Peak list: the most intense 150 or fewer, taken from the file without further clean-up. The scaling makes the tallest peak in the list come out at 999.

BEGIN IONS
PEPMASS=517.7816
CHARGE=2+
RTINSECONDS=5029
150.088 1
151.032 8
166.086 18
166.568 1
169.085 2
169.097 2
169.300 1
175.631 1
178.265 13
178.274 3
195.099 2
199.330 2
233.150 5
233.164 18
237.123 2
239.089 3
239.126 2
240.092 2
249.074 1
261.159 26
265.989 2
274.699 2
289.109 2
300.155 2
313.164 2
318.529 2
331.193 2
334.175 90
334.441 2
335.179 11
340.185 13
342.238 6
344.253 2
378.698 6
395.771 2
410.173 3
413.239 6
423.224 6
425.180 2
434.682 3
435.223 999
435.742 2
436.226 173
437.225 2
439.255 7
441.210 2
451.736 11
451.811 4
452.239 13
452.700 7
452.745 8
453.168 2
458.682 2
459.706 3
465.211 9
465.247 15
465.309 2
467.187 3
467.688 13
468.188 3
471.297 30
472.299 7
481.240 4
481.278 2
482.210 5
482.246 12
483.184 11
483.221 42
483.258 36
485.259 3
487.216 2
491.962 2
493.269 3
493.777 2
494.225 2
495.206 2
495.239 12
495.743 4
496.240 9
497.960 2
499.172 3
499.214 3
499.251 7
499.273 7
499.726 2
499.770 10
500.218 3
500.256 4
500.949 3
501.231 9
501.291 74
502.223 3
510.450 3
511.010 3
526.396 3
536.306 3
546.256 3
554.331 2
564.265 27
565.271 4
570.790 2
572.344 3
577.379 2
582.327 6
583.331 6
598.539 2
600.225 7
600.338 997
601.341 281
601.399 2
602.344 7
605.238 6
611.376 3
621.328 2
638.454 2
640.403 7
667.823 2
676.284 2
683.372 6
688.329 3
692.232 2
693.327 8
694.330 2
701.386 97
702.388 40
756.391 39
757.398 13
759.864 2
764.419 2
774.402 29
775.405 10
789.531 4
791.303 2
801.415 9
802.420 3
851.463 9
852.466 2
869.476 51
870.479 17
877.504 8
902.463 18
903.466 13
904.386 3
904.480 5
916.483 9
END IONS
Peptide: IFPLETPAF (confident)
Modified residues: none
Molecular formula: C52H75N9O13
Calculated mass: 1033.5484 Da
Measured neutral mass: 1033.549 Da
Assigned peaks:
y1 166.086
y2 237.123
y3 334.175
y4 435.223
y5 564.265
y7 774.402
b2 261.159
b4 471.297
b5 600.338
b6 701.386
b8 869.476
y5-H2O 546.256
y7-H2O 756.391
b5-H2O 582.327
b6-H2O 683.372
b8-H2O 851.463
a2 233.164
a5 572.344
int(PA) 169.097
int(PLE) 340.185
y3 isotope 335.179
y4 isotope 436.226
y4 2nd isotope 437.225
b4 isotope 472.299
y5 isotope 565.271
b5 isotope 601.341
b5 2nd isotope 602.344
b6 isotope 702.388
y7-H2O isotope 757.398
y7 isotope 775.405
b8-H2O isotope 852.466
b8 isotope 870.479

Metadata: Organism(s): Homo sapiens. Conditions of this sample: extract: HLA ligand immunoaffinity purification; method: Orbitrap Fusion Lumos DDA. There was no protease digestion in this experiment. Fragmentation used: CID.